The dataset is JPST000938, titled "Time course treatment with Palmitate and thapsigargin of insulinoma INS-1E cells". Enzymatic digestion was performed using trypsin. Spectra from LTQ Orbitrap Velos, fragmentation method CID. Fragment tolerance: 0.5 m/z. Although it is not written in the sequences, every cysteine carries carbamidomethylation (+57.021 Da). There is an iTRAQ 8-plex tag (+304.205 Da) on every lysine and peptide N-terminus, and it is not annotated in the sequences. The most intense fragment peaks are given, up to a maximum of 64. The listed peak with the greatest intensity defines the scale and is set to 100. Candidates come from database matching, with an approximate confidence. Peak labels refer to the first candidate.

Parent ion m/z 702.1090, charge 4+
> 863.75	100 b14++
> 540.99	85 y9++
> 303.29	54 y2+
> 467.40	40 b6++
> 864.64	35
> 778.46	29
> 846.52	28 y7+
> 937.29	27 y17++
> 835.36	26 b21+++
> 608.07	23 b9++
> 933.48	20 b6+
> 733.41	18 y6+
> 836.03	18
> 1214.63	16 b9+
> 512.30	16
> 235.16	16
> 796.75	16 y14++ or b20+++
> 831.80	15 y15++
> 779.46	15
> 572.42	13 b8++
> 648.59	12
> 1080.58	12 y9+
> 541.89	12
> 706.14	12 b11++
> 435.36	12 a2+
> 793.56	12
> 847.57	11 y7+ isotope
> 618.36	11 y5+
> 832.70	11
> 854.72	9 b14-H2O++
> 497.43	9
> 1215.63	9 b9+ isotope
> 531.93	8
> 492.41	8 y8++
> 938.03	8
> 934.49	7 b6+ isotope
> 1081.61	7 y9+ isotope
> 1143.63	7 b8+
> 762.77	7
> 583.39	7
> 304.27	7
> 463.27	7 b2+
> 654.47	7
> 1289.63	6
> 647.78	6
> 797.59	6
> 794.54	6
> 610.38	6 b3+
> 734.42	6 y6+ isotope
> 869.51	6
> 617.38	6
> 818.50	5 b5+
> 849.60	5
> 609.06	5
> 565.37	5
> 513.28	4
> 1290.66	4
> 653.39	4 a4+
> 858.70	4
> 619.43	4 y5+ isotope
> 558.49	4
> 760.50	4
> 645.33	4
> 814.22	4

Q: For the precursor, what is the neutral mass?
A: 2804.407 Da, obtained as 4 × (m/z − 1.00728).

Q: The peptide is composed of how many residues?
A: Residues: 23.

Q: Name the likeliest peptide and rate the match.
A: SAM(+15.99)AHDPIAPVLSDPHLDTVDQR
Reliability: 0.99

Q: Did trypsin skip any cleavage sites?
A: Missed cleavages: none.

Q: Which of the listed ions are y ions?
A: y2, y5, y6, y7, y8, y9, y15 and y17.

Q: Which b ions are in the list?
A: b2, b3, b5, b6, b8, b9, b11, b14 and b21.